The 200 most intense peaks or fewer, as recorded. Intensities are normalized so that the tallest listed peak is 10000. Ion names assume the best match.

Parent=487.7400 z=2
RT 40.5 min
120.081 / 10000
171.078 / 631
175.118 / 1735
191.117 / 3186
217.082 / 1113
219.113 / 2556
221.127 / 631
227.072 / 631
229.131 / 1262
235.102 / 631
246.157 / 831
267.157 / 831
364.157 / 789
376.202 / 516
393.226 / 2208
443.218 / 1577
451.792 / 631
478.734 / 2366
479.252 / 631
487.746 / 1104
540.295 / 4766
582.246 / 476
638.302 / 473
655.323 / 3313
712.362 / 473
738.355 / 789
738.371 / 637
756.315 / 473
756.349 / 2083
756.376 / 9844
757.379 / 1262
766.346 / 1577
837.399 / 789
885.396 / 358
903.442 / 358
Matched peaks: y1 +R = 175.12, y2 +A = 246.16, y3 +F = 393.23, y4 +F = 540.30, y5 +D = 655.32, y6 +T = 756.38, y7 +F = 903.44, b2 +AF = 219.11, y2-NH3 = 229.13, y3-NH3 = 376.20, y5-NH3 = 638.30, y6-H2O = 738.36, y7-H2O²⁺ = 443.22, a2 = 191.12, precursor-H2O²⁺ = 478.73, int. TD = 217.08, F immonium = 120.08, y6 iso1 = 757.38
Top hit: AFTDFFAR [99%]
Elemental formula: C47H63N11O12 | Monoisotopic mass: 973.4658 Da | Bonds covered: 7 of 7 | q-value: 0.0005 | Source protein: Acyl-[acyl-carrier-protein]--UDP-N-acetylglucosamine O-acyltransferase (lpxA, Q8X8X8) | Protein positions: 248-255 | Species: Escherichia coli | Precursor neutral mass: 973.465 Da | Stretches of unproven order: none

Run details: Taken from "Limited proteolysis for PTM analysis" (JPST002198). Enzymatic digestion was performed using trypsin. For these measurements the instrument was TripleTOF 5600.